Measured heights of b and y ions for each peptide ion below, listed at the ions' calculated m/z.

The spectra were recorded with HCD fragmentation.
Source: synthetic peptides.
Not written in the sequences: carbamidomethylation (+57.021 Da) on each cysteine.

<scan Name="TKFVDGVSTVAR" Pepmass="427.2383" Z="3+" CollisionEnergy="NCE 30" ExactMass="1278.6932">
<mass_to_charge>175.119 223.640 230.150 246.156 267.156 345.224 377.218 446.272 476.287 533.304 591.314 632.373 648.335 689.394 747.404 804.421</mass_to_charge>
<rel>15 2 7 19 2 36 4 31 6 100 3 1 22 3 5 2</rel>
<annotation>"y1" "y4^2+" "b2" "y2" "y5^2+" "y3" "b3" "y4" "b4" "y5" "b5" "y6" "b6" "y7" "b7" "y8"</annotation>
</scan>

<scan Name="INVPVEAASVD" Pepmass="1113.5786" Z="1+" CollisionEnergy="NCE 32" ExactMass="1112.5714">
<mass_to_charge>228.134 233.113 320.145 327.203 424.255 523.324 591.262 652.366 723.404 787.383 794.441 881.473 886.452 980.541</mass_to_charge>
<rel>100 4 6 54 27 19 12 32 58 77 53 22 13 11</rel>
<annotation>"b2" "y2" "y3" "b3" "b4" "b5" "y6" "b6" "b7" "y8" "b8" "b9" "y9" "b10"</annotation>
</scan>

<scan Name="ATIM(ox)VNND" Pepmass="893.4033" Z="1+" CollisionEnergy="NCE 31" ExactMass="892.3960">
<mass_to_charge>248.088 286.176 362.131 433.212 532.280 608.234</mass_to_charge>
<rel>11 20 19 100 20 15</rel>
<annotation>"y2" "b3" "y3" "b4" "b5" "y5"</annotation>
</scan>

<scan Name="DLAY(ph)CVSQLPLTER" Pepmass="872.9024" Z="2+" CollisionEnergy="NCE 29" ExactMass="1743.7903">
<mass_to_charge>175.119 229.118 300.155 304.162 405.209 518.293 543.185 615.346 703.216 728.430 758.847 802.284 856.489 889.316 943.521 1017.375 1042.589 1130.459 1202.620 1445.649 1516.687</mass_to_charge>
<rel>6 18 15 6 10 3 16 100 8 36 1 10 15 3 67 5 19 11 33 13 4</rel>
<annotation>"y1" "b2" "b3" "y2" "y3" "y4" "b4" "y5" "b5" "y6" "y12^2+" "b6" "y7" "b7" "y8" "b8" "y9" "b9" "y10" "y11" "y12"</annotation>
</scan>

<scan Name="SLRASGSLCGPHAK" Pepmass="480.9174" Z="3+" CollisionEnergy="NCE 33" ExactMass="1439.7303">
<mass_to_charge>147.113 201.123 218.150 226.634 255.145 258.150 330.177 335.160 355.209 357.224 386.719 391.703 428.262 452.262 509.283 515.294 572.315 612.301 620.814 647.820 659.347 669.314 677.356 772.431 782.398 932.462 989.483</mass_to_charge>
<rel>9 4 11 3 5 3 5 15 13 4 2 4 2 18 57 4 20 7 5 1 100 84 2 38 9 2 4</rel>
<annotation>"y1" "b2" "y2" "y4^2+" "y5^2+" "b5^2+" "b7^2+" "y6^2+" "y3" "b3" "b8^2+" "y7^2+" "b4" "y4" "y5" "b5" "b6" "b12^2+" "y12^2+" "b13^2+" "b7" "y6" "y13^2+" "b8" "y7" "b9" "b10"</annotation>
</scan>

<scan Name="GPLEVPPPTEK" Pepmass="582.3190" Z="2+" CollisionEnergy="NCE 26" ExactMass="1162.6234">
<mass_to_charge>155.081 268.166 397.208 474.256 496.277 553.808 571.309 668.361 767.430 896.472 1009.556</mass_to_charge>
<rel>11 9 16 3 21 2 7 100 18 11 5</rel>
<annotation>"b2" "b3" "b4" "y4" "b5" "y10^2+" "y5" "y6" "y7" "y8" "y9"</annotation>
</scan>